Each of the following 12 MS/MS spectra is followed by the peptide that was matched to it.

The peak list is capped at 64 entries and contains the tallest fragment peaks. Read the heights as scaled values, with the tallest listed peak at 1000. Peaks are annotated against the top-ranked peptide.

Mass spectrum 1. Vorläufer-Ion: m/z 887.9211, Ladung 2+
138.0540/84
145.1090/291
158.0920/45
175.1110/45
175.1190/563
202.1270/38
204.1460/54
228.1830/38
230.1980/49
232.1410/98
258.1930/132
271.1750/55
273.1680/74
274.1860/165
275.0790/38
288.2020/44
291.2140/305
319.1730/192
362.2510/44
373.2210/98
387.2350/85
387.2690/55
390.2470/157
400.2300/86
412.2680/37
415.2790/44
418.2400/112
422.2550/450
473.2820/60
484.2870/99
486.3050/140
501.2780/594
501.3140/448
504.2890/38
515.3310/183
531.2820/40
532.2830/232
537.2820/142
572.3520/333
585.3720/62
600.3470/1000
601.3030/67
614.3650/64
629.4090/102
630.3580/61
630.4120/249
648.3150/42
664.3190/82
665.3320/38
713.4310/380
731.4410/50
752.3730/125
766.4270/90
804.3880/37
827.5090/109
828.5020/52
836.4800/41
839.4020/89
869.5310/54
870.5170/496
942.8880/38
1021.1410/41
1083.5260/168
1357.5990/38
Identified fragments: y1 +K(+144.10) 291.2140 | y2 +M 422.2550 | y3 +D 537.2820 | y5 +SQ 752.3730 | y6 +S 839.4020 | y8 +PF 1083.5260 | y10 +NC(+57.02) 1357.5990 | b1 +(+144.10)-S 232.1410 | b2 +S 319.1730 | b3 +V 418.2400 | b4 +N 532.2830 | y1-NH3 274.1860 | y4-NH3 648.3150 | b3-H2O 400.2300 | a1 204.1460 | a3 390.2470 | a4 504.2890 | intact tag 145.1090
Top hit: (+144.10)-SSVNC(+57.02)PFSSQDMK(+144.10), very strong

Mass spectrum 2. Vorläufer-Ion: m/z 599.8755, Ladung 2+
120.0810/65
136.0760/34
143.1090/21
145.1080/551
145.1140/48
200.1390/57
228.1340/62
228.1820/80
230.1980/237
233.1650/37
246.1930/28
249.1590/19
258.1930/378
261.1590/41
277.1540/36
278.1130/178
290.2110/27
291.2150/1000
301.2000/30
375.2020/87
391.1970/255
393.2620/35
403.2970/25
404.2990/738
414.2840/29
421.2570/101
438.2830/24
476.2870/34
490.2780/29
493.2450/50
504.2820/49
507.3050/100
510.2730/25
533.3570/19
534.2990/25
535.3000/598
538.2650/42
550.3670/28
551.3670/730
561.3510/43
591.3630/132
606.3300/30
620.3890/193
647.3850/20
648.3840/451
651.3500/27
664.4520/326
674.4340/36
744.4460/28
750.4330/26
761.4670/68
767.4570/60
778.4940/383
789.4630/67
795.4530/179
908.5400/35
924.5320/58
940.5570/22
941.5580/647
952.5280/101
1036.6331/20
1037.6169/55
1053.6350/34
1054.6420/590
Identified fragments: y1 +K(+144.10) 291.2150 | y2 +L 404.2990 | y3 +F 551.3670 | y4 +L 664.4520 | y5 +N 778.4940 | y6 +Y 941.5580 | b1 +(+144.10)-L 258.1930 | b2 +Y 421.2570 | b3 +N 535.3000 | b4 +L 648.3840 | b5 +F 795.4530 | b6 +L 908.5400 | y3-H2O 533.3570 | y5-NH3 761.4670 | y6-NH3 924.5320 | a1 230.1980 | a2 393.2620 | a3 507.3050 | a4 620.3890 | a5 767.4570 | precursor-NH3(2+) 591.3630 | int(NL-CO) 200.1390 | int(NL) 228.1340 | int(LF-CO) 233.1650 | int(LF) 261.1590 | int(YN) 278.1130 | int(NLF) 375.2020 | int(YNL) 391.1970 | int(YNLF) 538.2650 | imm. F 120.0810 | imm. Y 136.0760 | intact tag 145.1080
Top hit: (+144.10)-LYNLFLK(+144.10), very strong

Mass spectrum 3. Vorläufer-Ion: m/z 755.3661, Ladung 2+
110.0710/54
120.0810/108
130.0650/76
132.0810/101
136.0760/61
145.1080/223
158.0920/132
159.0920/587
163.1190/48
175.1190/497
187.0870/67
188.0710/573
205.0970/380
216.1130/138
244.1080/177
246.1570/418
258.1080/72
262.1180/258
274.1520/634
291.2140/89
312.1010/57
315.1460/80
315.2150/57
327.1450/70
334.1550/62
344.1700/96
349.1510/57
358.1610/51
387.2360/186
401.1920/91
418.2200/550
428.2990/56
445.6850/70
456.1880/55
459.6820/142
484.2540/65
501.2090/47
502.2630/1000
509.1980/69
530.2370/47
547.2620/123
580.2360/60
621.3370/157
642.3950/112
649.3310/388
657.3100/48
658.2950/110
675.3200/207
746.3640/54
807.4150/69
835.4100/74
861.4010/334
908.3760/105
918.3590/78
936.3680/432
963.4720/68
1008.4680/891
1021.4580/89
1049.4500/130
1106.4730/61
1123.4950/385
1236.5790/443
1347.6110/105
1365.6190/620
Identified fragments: y1 +R 175.1190 | y3 +GW 418.2200 | y4 +E 547.2620 | y5 +Q 675.3200 | y6 +W 861.4010 | y7 +F 1008.4680 | y8 +D 1123.4950 | y9 +L 1236.5790 | b1 +(+144.10)-E 274.1520 | b2 +L 387.2360 | b3 +D 502.2630 | b4 +F 649.3310 | b5 +W 835.4100 | b6 +Q 963.4720 | y1-NH3 158.0920 | y2-NH3 344.1700 | y3-NH3 401.1920 | y4-NH3 530.2370 | y5-H2O 657.3100 | y5-NH3 658.2950 | y8-NH3 1106.4730 | b3-H2O 484.2540 | a1 246.1570 | a4 621.3370 | a5 807.4150 | precursor-H2O(2+) 746.3640 | int(GW-CO) 216.1130 | int(GW) 244.1080 | int(QE) 258.1080 | int(WQ) 315.1460 | int(FW) 334.1550 | int(WQEG) 501.2090 | imm. F 120.0810 | imm. W 159.0920 | intact tag 145.1080
Top hit: (+144.10)-ELDFWQEGWR, very strong

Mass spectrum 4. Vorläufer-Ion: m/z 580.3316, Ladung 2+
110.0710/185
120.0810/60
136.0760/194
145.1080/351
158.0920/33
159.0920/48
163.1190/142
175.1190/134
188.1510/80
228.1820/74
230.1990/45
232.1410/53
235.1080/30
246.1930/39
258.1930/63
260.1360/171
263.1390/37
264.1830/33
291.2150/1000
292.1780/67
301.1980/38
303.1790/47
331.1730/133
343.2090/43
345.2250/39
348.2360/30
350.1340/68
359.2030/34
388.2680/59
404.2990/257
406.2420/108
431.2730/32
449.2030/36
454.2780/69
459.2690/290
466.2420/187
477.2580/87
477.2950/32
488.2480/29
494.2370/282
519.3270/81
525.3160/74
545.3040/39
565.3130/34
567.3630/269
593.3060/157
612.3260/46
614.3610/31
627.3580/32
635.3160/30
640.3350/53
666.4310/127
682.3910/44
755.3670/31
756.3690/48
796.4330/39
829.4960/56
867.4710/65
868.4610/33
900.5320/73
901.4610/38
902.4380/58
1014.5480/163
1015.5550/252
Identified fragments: y1 +K(+144.10) 291.2150 | y2 +L 404.2990 | y3 +Y 567.3630 | y4 +V 666.4310 | y5 +Y 829.4960 | y6 +A 900.5320 | b1 +(+144.10)-D 260.1360 | b2 +A 331.1730 | b3 +Y 494.2370 | b4 +V 593.3060 | b5 +Y 756.3690 | a1 232.1410 | a2 303.1790 | a3 466.2420 | a4 565.3130 | int(AY) 235.1080 | int(YV) 263.1390 | imm. Y 136.0760 | intact tag 145.1080
Top hit: (+144.10)-DAYVYLK(+144.10), very strong

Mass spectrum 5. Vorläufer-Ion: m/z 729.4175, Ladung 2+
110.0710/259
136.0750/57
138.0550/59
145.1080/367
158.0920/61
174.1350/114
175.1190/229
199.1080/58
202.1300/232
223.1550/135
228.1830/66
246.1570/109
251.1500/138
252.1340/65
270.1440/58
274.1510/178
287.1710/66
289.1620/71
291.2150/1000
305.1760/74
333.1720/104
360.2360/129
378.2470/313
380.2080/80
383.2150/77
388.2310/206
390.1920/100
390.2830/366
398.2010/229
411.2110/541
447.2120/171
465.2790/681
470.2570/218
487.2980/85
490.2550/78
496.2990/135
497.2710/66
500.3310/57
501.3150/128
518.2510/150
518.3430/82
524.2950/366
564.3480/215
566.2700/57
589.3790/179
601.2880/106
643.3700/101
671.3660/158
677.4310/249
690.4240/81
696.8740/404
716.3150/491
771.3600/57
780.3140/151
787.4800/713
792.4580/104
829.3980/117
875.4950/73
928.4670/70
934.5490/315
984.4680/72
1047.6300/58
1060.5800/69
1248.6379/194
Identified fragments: y1 +K(+144.10) 291.2150 | y2 +V 390.2830 | y3 +Q 518.3430 | y4 +A 589.3790 | y5 +T 690.4240 | y6 +P 787.4800 | y7 +F 934.5490 | y8 +L 1047.6300 | b1 +(+144.10)-E 274.1510 | b2 +H 411.2110 | b3 +L 524.2950 | b4 +F 671.3660 | y3-H2O 500.3310 | y3-NH3 501.3150 | a1 246.1570 | a2 383.2150 | a3 496.2990 | a4 643.3700 | int(PT) 199.1080 | int(HL-CO) 223.1550 | int(HL) 251.1500 | int(PTA-H2O) 252.1340 | int(PTA) 270.1440 | int(PTAQ) 398.2010 | int(PTAQV) 497.2710 | imm. H 110.0710 | intact tag 145.1080
Top hit: (+144.10)-EHLFPTAQVK(+144.10), very strong

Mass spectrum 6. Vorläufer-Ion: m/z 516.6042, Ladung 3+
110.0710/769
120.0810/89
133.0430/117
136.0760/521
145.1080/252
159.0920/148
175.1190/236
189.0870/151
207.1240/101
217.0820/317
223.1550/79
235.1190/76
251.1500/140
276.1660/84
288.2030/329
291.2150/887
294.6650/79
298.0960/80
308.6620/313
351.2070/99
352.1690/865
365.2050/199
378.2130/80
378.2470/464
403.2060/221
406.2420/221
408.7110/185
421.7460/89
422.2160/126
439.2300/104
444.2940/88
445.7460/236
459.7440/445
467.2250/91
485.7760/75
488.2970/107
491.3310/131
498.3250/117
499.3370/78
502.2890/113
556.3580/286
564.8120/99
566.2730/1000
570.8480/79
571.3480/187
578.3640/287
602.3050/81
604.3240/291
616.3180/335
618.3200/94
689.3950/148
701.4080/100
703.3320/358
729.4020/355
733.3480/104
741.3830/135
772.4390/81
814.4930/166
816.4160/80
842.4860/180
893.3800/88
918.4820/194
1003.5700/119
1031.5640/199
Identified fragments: y1 +R 175.1190 | y2 +I 288.2030 | y5 +QSD 618.3200 | y6 +D 733.3480 | y7 +C(+57.02) 893.3800 | b4 499.3370 | b5 +G 556.3580 | imm. C(cam) 133.0430 | intact tag 145.1080
Top hit: (+144.10)-IALGGVC(+57.02)DQSDIR, strong

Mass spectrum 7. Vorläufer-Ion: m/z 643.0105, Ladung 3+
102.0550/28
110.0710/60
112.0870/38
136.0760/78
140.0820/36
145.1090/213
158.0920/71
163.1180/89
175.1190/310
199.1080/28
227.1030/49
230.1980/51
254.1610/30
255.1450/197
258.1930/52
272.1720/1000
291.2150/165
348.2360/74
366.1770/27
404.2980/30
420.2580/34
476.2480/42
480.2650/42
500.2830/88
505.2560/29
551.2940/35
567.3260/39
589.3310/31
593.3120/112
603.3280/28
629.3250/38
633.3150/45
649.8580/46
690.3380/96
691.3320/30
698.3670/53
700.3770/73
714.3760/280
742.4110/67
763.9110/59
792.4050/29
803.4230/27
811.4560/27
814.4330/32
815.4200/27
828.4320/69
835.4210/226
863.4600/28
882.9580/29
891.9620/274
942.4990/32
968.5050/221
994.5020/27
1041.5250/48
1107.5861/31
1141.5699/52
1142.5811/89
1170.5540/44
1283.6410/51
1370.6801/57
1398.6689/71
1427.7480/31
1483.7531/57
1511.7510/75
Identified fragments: y1 +R 175.1190 | y2 +P 272.1720 | y4 +VE 500.2830 | y5 +E 629.3250 | y6 +I 742.4110 | y8 +PE 968.5050 | y14(2+) 835.4210 | b1 +(+144.10)-L 258.1930 | b3 +SC(+57.02) 505.2560 | b4 +Q 633.3150 | b5 +G 690.3380 | b6 +I 803.4230 | b7(2+) +R 480.2650 | b9(2+) +PE 593.3120 | b10(2+) +I 649.8580 | b11 +E 1427.7480 | b11(2+) 714.3760 | b12(2+) +V 763.9110 | b13(2+) +E 828.4320 | y1-NH3 158.0920 | y2-H2O 254.1610 | y2-NH3 255.1450 | y8-NH3(2+) 476.2480 | y9-NH3 1107.5861 | b7-NH3 942.4990 | a1 230.1980 | int(PE-CO) 199.1080 | int(PE) 227.1030 | imm. E 102.0550 | imm. R-NH3 112.0870 | intact tag 145.1090
Top hit: (+144.10)-LSC(+57.02)QGIRPEIEVEPR, very strong

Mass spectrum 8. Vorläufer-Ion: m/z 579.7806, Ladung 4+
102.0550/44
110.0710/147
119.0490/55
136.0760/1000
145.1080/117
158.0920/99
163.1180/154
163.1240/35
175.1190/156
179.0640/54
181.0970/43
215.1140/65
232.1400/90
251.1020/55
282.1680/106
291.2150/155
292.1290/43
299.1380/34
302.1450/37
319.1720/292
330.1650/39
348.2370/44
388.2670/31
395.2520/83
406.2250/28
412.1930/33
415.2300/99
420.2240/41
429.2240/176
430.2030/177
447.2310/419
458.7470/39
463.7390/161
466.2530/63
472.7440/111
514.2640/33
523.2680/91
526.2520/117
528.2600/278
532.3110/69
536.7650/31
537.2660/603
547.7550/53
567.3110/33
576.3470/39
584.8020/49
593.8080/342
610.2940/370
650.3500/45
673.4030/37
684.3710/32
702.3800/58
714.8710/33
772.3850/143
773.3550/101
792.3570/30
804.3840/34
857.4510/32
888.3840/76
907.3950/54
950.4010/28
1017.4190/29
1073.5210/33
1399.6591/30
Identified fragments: y1 +R 175.1190 | y2 +G 232.1400 | y3 +S 319.1720 | y4 +Q 447.2310 | y5 +Y 610.2940 | y6 +Y 773.3550 | y7 +D 888.3840 | y8 +E 1017.4190 | b1 +(+144.10)-H 282.1680 | b2 +L 395.2520 | b3 +H 532.3110 | b6 +STH 857.4510 | b6(2+) 429.2240 | b7(2+) +S 472.7440 | b8 +E 1073.5210 | b8(2+) 537.2660 | b9(2+) +L 593.8080 | b10(2+) +L 650.3500 | b11(2+) +E 714.8710 | b12(2+) +D 772.3850 | y1-NH3 158.0920 | y2-NH3 215.1140 | y3-NH3 302.1450 | y4-NH3 430.2030 | b5-H2O 702.3800 | b6-H2O(2+) 420.2240 | b7-H2O(2+) 463.7390 | b8-H2O(2+) 528.2600 | b9-H2O(2+) 584.8020 | int(YQ) 292.1290 | int(SEL) 330.1650 | imm. E 102.0550 | imm. H 110.0710 | imm. Y 136.0760 | intact tag 145.1080
Top hit: (+144.10)-HLHSTHSELLEDYYQSGR, very strong

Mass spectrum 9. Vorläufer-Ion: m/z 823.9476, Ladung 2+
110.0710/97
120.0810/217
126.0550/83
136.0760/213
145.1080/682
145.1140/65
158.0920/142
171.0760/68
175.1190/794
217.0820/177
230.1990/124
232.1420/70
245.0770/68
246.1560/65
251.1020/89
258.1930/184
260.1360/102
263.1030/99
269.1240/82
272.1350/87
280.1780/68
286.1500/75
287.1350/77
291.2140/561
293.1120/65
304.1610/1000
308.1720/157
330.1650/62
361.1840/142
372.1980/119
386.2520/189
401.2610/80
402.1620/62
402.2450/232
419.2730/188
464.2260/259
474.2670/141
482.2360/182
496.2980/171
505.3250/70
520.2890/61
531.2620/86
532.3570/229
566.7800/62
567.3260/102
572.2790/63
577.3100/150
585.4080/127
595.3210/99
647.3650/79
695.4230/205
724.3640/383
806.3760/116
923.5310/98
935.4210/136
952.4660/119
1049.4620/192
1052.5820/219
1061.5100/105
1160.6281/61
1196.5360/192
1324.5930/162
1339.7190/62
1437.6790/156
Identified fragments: y1 +K(+144.10) 291.2140 | y2 +Q 419.2730 | y3 +L 532.3570 | y4 +Y 695.4230 | y6 +VE 923.5310 | y7 +E 1052.5820 | y10 +SSL 1339.7190 | b1 +(+144.10)-Y 308.1720 | b3 +SS 482.2360 | b4 +L 595.3210 | b5 +E 724.3640 | b7 +VE 952.4660 | y2-H2O 401.2610 | y2-NH3 402.2450 | b3-H2O 464.2260 | b4-H2O 577.3100 | a1 280.1780 | a4 567.3260 | int(SLE) 330.1650 | imm. Y 136.0760 | intact tag 145.1080
Top hit: (+144.10)-YSSLEVEYLQK(+144.10), very strong

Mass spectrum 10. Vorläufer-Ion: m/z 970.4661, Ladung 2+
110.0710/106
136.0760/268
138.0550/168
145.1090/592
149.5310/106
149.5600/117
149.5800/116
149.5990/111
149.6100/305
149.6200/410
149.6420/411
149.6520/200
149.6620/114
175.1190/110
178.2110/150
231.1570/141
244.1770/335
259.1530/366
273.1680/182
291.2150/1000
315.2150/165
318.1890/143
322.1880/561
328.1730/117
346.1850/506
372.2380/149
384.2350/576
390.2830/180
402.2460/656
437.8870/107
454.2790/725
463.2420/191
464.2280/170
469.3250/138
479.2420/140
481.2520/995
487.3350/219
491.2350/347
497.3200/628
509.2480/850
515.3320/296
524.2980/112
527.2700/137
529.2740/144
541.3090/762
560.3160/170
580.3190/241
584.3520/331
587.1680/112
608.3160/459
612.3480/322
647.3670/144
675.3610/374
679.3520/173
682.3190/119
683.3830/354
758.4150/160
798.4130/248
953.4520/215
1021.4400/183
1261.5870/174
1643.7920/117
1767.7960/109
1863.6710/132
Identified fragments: y1 +K(+144.10) 291.2150 | y2 +Y 454.2790 | y3 +S 541.3090 | y4 +A 612.3480 | y5 +A 683.3830 | y6 +D 798.4130 | y10 1261.5870 | b1 +(+144.10)-N 259.1530 | b2 +S 346.1850 | b3 +Y 509.2480 | b4 +V 608.3160 | b5 +A 679.3520 | b2-H2O 328.1730 | b3-H2O 491.2350 | a1 231.1570 | a2 318.1890 | a3 481.2520 | a4 580.3190 | imm. Y 136.0760 | intact tag 145.1090
Top hit: (+144.10)-NSYVAGQYDDAASYK(+144.10), very strong

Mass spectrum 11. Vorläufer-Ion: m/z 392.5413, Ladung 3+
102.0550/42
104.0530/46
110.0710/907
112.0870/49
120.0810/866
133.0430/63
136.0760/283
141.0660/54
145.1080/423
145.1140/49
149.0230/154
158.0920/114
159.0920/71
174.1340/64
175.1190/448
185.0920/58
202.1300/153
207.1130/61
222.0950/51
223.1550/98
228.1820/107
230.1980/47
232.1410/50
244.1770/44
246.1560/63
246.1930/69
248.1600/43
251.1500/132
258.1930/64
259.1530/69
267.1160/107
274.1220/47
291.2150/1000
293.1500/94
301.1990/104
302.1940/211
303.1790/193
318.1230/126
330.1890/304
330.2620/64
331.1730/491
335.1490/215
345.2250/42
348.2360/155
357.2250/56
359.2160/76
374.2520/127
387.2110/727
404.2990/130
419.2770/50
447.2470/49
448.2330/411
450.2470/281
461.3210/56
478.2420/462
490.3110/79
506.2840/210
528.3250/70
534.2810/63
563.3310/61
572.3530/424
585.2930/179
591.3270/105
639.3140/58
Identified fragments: y1 +R 175.1190 | y2 +C(+57.02) 335.1490 | y3 +L 448.2330 | y4 +H 585.2930 | y4(2+) 293.1500 | b1 +(+144.10)-G 202.1300 | b2 +E 331.1730 | b3 +F 478.2420 | b4 +L 591.3270 | y1-NH3 158.0920 | y2-NH3 318.1230 | a1 174.1340 | a2 303.1790 | a3 450.2470 | a4 563.3310 | int(LH-CO) 223.1550 | int(LH) 251.1500 | int(LC(+57.02)) 274.1220 | imm. E 102.0550 | imm. H 110.0710 | imm. R-NH3 112.0870 | imm. F 120.0810 | imm. C(cam) 133.0430 | intact tag 145.1080
Top hit: (+144.10)-GEFLHLC(+57.02)R, very strong

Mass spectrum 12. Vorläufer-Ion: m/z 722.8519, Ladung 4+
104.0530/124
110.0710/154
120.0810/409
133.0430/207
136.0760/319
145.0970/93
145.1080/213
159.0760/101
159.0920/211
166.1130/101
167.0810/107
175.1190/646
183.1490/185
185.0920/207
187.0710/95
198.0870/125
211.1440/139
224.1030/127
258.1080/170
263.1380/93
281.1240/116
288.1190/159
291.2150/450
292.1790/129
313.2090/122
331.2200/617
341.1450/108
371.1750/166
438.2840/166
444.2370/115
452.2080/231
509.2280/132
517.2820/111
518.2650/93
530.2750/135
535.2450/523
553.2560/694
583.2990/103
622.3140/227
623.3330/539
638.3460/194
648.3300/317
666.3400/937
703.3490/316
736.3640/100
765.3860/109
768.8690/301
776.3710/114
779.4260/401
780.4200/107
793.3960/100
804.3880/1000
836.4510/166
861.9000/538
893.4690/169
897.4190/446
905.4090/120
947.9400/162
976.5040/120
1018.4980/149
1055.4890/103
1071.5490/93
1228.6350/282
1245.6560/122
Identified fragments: y1 +R 175.1190 | y2 +R 331.2200 | y2(2+) 166.1130 | y4 +AD 517.2820 | y6 +FE 793.3960 | y8(2+) +LE 518.2650 | y10 +PI 1245.6560 | y10(2+) 623.3330 | y11(2+) +C(+57.02) 703.3490 | y12(2+) +M 768.8690 | y13(2+) +A 804.3880 | y14(2+) +D 861.9000 | y15(2+) +A 897.4190 | y16(2+) +T 947.9400 | y19(2+) +GGT 1055.4890 | b1 +(+144.10)-F 292.1790 | b2 +C(+57.02) 452.2080 | b3 +T 553.2560 | b4 +L 666.3400 | b5 +L 779.4260 | b6 +G 836.4510 | b7 +G 893.4690 | y2-H2O 313.2090 | y6-NH3 776.3710 | y7-NH3 905.4090 | y8-NH3 1018.4980 | y10-NH3 1228.6350 | b3-H2O 535.2450 | b4-H2O 648.3300 | b8-H2O 976.5040 | a4 638.3460 | int(GT) 159.0760 | int(PI-CO) 183.1490 | int(AD) 187.0710 | int(PI) 211.1440 | int(ADA) 258.1080 | int(TAD) 288.1190 | int(C(+57.02)PI) 371.1750 | imm. M 104.0530 | imm. F 120.0810 | imm. C(cam) 133.0430 | intact tag 145.1080
Top hit: (+144.10)-FC(+57.02)TLLGGTTADAMC(+57.02)PILEFEADRR, very strong

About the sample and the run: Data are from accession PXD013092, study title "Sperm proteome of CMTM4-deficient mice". The specimen is from Mus musculus. Pooled sperm proteins reduced with DTT, alkylated with iodoacetamide, trypsin digested overnight, iTRAQ labelled; analysed on a Q Exactive. Recorded for this sample: material: sperm; itraq mix: Cmtm4 knockout and wild type. Digestion protease: trypsin. Mass spectrometer used: Q Exactive.